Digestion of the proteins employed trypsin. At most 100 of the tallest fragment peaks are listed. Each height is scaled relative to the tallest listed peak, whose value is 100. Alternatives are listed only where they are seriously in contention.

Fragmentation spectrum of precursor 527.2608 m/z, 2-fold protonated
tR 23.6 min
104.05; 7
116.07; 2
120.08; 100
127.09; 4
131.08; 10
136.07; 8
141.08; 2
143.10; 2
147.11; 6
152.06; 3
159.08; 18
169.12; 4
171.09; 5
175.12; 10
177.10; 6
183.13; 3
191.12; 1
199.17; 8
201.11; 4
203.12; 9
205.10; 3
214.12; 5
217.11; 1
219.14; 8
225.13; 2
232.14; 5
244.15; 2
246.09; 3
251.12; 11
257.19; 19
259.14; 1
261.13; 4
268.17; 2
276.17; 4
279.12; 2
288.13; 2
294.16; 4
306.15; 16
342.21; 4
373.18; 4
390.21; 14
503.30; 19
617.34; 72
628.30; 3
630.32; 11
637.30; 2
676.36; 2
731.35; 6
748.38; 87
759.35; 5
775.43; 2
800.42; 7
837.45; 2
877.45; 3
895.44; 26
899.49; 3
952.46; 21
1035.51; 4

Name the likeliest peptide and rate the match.
TGFMNLNTR
Certainty: very strong

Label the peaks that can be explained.
- immonium M, 104.05
- immonium F, 120.08
- a2, 131.08
- b2, 159.08
- y1, 175.12
- internal-GF-CO, 177.10
- internal-GF, 205.10
- internal-MN, 246.09
- internal-FM-CO, 251.12
- y2-NH3, 259.14
- y2, 276.17
- internal-FM, 279.12
- b3-H2O, 288.13
- b3, 306.15
- y3-NH3, 373.18
- y3, 390.21
- y4, 503.30
- y5, 617.34
- y6-NH3, 731.35
- y6, 748.38
- y7, 895.44
- y8, 952.46

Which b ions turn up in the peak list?
b2 and b3.

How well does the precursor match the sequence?
Theoretical m/z = 527.2609, thus error = -0.3 ppm.